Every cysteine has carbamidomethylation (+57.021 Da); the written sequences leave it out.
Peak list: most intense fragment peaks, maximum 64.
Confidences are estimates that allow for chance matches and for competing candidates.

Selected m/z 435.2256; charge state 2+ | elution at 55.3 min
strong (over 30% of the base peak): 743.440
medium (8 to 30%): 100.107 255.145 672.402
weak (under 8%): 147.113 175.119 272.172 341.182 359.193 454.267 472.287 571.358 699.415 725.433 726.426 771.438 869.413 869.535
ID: M[Oxidation]LYDALK
P(correct): 0.60
Neutral mass: 868.437 Da
Identified fragments:
147.113  y1

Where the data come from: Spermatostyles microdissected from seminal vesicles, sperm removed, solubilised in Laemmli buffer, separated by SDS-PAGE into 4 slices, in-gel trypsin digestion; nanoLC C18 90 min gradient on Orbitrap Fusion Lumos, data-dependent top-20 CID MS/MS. The sample: organism: Cuerna striata; material: spermatostyles (pooled from several males); extract: SDS-PAGE gel slice, in-gel tryptic digest; fraction: gel slice 2. Protein digestion was performed with trypsin. Mass spectrometer used: Orbitrap Fusion Lumos.